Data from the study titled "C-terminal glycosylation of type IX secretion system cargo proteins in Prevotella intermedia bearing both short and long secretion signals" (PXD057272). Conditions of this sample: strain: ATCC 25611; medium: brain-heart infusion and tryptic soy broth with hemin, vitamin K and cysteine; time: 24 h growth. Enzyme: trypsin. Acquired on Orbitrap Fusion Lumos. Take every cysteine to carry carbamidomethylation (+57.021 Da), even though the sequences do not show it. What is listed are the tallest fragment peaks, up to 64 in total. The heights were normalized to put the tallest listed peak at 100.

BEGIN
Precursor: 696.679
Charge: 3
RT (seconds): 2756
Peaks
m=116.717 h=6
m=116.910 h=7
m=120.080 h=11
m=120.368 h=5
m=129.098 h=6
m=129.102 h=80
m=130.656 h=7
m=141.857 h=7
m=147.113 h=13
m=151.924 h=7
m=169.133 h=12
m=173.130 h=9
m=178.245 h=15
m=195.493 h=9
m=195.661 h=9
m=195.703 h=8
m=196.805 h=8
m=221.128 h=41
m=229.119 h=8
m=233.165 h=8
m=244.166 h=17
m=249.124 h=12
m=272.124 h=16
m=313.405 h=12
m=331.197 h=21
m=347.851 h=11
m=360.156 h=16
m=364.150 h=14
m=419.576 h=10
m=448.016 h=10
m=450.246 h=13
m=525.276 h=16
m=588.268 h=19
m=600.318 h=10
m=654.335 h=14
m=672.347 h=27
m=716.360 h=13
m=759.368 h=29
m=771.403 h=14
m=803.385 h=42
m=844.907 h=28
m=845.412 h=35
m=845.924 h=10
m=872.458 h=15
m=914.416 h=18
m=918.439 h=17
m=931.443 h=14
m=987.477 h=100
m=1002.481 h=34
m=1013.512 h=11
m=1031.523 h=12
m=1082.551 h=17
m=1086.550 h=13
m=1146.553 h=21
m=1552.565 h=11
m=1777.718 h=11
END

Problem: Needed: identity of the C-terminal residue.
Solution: It is lysine (K).

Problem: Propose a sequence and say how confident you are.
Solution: {"DGVKPFDLDVAQMFGHSPK": "near certain, 99%"}

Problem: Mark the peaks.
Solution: imm(F) at 120.080, y1-H2O at 129.102, y1 at 147.113, int(DL) at 229.119, y2 at 244.166, b3 at 272.124, y3 at 331.197, int(PFD) at 360.156, y4-H2O at 450.246, y5 at 525.276, int(PFDLD) at 588.268, y6-H2O at 654.335, y6 at 672.347, b7 at 759.368, y7 at 803.385, y15^2 at 844.907, y15^2 M+1 at 845.412, b8 at 872.458, y8-NH3 at 914.416, y8 at 931.443, b9 at 987.477, y9 at 1002.481, b10 at 1086.550

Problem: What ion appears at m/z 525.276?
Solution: Peak m/z 525.276 -> y5: the last 5 residues (GHSPK), charge 1+.